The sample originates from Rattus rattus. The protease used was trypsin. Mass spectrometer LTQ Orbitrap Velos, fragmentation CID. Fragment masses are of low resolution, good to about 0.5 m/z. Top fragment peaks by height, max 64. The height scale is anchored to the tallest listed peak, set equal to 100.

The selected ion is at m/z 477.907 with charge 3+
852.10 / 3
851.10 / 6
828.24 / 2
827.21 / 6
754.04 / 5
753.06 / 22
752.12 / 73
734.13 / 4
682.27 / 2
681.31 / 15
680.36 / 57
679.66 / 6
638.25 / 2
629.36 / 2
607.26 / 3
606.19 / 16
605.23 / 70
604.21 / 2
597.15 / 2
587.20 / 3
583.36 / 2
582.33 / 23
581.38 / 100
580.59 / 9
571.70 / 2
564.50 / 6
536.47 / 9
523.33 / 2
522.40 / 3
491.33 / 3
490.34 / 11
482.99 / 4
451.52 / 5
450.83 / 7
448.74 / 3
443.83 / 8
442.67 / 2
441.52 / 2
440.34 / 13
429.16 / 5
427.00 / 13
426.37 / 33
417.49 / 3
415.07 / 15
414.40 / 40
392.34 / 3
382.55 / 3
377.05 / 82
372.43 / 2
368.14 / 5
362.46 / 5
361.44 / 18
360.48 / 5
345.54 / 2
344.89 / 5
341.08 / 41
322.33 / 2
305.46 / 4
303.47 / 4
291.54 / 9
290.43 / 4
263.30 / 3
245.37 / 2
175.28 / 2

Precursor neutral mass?
The expression (m/z − 1.00728) × 3 evaluates to 1430.699 Da.

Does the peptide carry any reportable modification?
Yes. Modification list: an iTRAQ 8-plex tag on the N-terminus and oxidation on M4.

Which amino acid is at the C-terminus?
R, arginine.

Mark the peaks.
361.44 -> y3, 490.34 -> y4, 605.23 -> y5, 752.12 -> y6, 377.05 -> y6^2, 426.37 -> y7^2, 482.99 -> y8^2, 581.38 -> b2, 680.36 -> b3, 414.40 -> b4^2, 536.47 -> b6^2, 440.34 -> a1, 362.46 -> y3 iso1, 491.33 -> y4 iso1, 582.33 -> b2 iso1, 606.19 -> y5 iso1, 681.31 -> b3 iso1, 753.06 -> y6 iso1

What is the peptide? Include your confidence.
{"(itraq8)-YLVM(ox)DEADR": "almost certain, 99%"}

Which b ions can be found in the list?
b2, b3, b4 and b6.

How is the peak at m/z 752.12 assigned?
You are looking at y6 at m/z 752.12, which corresponds to the last 6 residues (MDEADR), charge 1+.